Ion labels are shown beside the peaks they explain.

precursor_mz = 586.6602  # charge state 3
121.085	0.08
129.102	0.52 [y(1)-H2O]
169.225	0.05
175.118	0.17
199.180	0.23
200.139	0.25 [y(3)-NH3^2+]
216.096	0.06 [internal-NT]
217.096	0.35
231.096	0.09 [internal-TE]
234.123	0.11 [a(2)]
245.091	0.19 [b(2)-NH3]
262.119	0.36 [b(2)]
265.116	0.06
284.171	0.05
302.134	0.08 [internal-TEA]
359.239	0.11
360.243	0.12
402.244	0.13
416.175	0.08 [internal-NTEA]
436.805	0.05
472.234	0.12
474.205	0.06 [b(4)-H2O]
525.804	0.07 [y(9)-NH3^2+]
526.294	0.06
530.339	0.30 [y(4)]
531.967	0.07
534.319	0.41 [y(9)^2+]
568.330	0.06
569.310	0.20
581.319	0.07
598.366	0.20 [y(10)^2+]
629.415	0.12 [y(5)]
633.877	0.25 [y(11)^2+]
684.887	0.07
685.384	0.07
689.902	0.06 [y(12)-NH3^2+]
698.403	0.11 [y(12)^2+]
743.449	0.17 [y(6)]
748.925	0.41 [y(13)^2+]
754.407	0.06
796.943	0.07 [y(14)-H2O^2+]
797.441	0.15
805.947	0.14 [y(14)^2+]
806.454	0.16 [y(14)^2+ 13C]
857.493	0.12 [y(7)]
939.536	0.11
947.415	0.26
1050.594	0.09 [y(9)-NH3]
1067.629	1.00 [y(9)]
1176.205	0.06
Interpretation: FNTEAKPLNNVNIRK
Confidence in the match: 99%
Modifications: none
Molecular formula: C77H128N24O23
Mass error: +0.2 ppm
Matched intensity: 66%
Bonds covered: 10 of 14
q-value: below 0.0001
Taxon: Bacillus atrophaeus
Observed mass: 1756.959 Da
Residues the ladder does not order: P7-L8, N12-K15

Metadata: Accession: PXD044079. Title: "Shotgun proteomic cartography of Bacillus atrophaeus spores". Taxonomy: Bacillus atrophaeus ATCC 9372. Conditions of this sample: strain: ATCC 9372; material: spores; extract: SDS-PAGE single band, trypsin digest. enzyme=trypsin. The instrument was Q Exactive HF.